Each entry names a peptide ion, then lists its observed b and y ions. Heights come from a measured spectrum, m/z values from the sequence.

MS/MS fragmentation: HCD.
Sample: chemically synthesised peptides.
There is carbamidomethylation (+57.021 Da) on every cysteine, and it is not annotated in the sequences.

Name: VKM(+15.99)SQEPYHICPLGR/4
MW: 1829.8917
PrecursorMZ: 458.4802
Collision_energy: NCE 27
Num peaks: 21
175.119 6 y1
221.642 4 y4^2+
228.171 3 b2
232.140 16 y2
295.652 8 b5^2+
301.658 2 y5^2+
345.224 3 y3
360.173 8 b6^2+
371.527 16 y9^3+
426.729 42 y7^2+
442.277 37 y4
508.261 16 y8^2+
556.787 100 y9^2+
577.948 52 y14^3+
590.297 12 b5
602.308 32 y5
615.303 6 b10^2+
621.308 7 y10^2+
695.318 5 b11^2+
715.392 24 y6
852.451 9 y7

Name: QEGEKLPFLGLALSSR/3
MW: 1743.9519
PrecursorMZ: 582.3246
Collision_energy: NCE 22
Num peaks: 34
175.119 3 y1
231.637 2 y4^2+
258.108 14 b2
262.151 7 y2
267.156 4 y5^2+
323.698 9 y6^2+
349.183 38 y3
352.208 9 y7^2+
391.706 2 b7^2+
408.751 12 y8^2+
462.267 73 y4
465.240 7 b8^2+
521.782 24 b9^2+
530.811 12 y10^2+
533.304 100 y5
550.293 17 b10^2+
587.353 3 y11^2+
606.835 25 b11^2+
642.353 20 b12^2+
646.388 19 y6
651.401 3 y12^2+
685.352 6 b6
698.895 5 b13^2+
703.410 88 y7
715.922 2 y13^2+
742.411 4 b14^2+
744.433 36 y14^2+
808.954 7 y15^2+
816.494 15 y8
929.473 6 b8
963.562 3 y9
1042.557 4 b9
1060.615 3 y10
1099.578 5 b10

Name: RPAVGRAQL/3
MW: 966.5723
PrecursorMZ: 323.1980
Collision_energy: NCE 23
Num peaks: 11
132.102 10 y1
241.148 2 b5^2+
254.161 21 b2
319.198 7 b6^2+
325.198 100 b3
354.717 8 b7^2+
418.746 85 b8^2+
424.267 3 b4
481.288 3 b5
544.320 42 y5
643.389 3 y6

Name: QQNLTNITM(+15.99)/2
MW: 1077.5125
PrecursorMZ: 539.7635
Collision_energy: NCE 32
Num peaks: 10
166.053 100 y1
257.124 4 b2
267.101 44 y2
371.167 3 b3
380.185 3 y3
484.251 5 b4
585.299 4 b5
699.342 10 b6
812.426 4 b7
913.474 3 b8

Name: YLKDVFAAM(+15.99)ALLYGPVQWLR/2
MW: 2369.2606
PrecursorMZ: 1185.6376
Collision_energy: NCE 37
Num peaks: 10
175.119 37 y1
288.203 25 y2
474.282 21 y3
520.277 100 b4
619.345 36 b5
855.484 90 y7
1018.547 81 y8
1131.631 56 y9
1244.715 36 y10
1315.752 54 y11

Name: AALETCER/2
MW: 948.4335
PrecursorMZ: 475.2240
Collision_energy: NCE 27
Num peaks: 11
143.081 27 b2
175.119 14 y1
256.166 18 b3
304.162 4 y2
385.208 3 b4
404.187 34 y6^2+
464.192 15 y3
565.240 88 y4
694.282 100 y5
807.367 57 y6
878.404 5 y7

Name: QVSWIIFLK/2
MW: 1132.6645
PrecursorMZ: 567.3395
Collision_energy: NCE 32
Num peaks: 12
147.113 38 y1
228.134 16 b2
260.197 39 y2
315.166 4 b3
407.265 68 y3
410.260 3 y6^2+
453.776 2 y7^2+
520.349 68 y4
633.433 87 y5
819.513 27 y6
906.545 100 y7
1005.613 7 y8

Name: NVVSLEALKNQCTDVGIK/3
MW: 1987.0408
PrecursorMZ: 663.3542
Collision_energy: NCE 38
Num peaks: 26
147.113 56 y1
159.113 6 y3^2+
214.119 100 b2
260.197 14 y2
313.187 25 b3
317.218 53 y3
400.219 4 b4
416.287 60 y4
531.314 14 y5
581.798 13 y10^2+
632.361 14 y6
638.340 7 y11^2+
642.346 2 b6
673.858 8 y12^2+
738.380 12 y13^2+
792.392 18 y7
794.922 4 y14^2+
838.438 15 y15^2+
887.972 6 y16^2+
920.451 13 y8
921.475 6 b17^2+
1034.494 50 y9
1162.589 30 y10
1275.673 13 y11
1346.710 8 y12
1475.752 2 y13

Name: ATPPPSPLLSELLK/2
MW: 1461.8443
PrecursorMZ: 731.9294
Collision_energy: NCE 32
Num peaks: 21
147.113 3 y1
173.092 1 b2
260.197 2 y2
270.145 1 b3
367.198 1 b4
373.281 1 y3
456.792 4 y8^2+
500.308 1 y9^2+
502.324 1 y4
548.834 7 y10^2+
589.356 2 y5
597.361 67 y11^2+
645.887 100 y12^2+
696.411 1 y13^2+
702.440 2 y6
815.524 1 y7
912.576 6 y8
999.608 2 y9
1096.661 19 y10
1193.714 11 y11
1290.767 2 y12

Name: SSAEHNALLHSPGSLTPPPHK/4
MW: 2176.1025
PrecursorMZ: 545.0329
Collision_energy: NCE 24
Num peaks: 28
147.113 5 y1
175.071 3 b2
191.116 1 y3^2+
284.172 2 y2
288.169 49 y5^2+
338.692 10 y6^2+
381.224 6 y3
463.557 4 b14^3+
478.277 25 y4
501.251 2 b15^3+
512.210 2 b5
515.788 3 y10^2+
530.762 5 b10^2+
534.934 32 b16^3+
559.304 3 y11^2+
574.278 4 b11^2+
575.330 100 y5
644.674 2 y18^3+
651.315 6 b13^2+
668.353 4 y19^3+
676.378 10 y6
694.831 51 b14^2+
751.373 51 b15^2+
801.897 21 b16^2+
810.374 3 b8
833.457 3 y16^2+
923.458 3 b9
1147.549 2 b11

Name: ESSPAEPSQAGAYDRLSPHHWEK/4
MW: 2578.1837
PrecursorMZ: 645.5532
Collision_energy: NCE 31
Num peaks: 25
147.113 25 y1
217.082 15 b2
276.155 7 y2
300.150 13 y4^2+
304.114 6 b3
462.235 23 y3
517.264 6 y8^2+
532.595 8 y13^3+
556.274 9 y14^3+
595.315 8 y9^2+
599.294 21 y4
601.246 9 b6
660.322 100 y17^3+
734.360 18 y11^2+
759.366 32 y20^3+
769.879 13 y12^2+
788.377 7 y21^3+
798.389 83 y13^2+
833.405 13 y6
833.908 85 y14^2+
897.937 22 y15^2+
920.437 5 y7
941.453 54 y16^2+
989.980 76 y17^2+
1090.019 12 y19^2+